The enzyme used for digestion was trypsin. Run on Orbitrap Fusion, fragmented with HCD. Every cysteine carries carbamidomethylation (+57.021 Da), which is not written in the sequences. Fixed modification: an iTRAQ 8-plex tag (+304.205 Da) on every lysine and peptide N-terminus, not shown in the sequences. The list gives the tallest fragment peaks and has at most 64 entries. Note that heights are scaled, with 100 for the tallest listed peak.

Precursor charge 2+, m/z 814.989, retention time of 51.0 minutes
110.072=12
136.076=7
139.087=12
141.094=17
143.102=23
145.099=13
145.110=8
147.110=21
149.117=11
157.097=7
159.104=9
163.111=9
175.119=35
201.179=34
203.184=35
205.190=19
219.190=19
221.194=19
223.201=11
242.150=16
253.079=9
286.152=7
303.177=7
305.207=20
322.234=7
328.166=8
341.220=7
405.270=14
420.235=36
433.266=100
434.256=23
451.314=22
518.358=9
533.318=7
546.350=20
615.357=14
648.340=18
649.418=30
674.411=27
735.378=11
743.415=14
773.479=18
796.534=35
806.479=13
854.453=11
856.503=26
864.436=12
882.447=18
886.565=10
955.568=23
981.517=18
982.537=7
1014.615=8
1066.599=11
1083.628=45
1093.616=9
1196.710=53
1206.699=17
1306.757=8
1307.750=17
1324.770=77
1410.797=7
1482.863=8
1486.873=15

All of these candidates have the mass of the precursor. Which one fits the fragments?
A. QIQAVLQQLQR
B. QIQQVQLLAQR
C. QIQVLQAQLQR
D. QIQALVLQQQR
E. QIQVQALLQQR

C: QIQVLQAQLQR.

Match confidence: almost certain
Peak annotations:
175.119 y1
242.150 internal-IQ
286.152 y2-NH3
303.177 y2
341.220 internal-IQV
405.270 a1
420.235 y7-NH3^2
433.266 b1
518.358 a2
546.350 b2
615.357 y5
674.411 b3
743.415 y6
773.479 b4
806.479 prec-NH3^2
856.503 y7
886.565 b5
955.568 y8
1014.615 b6
1066.599 y9-NH3
1083.628 y9
1196.710 y10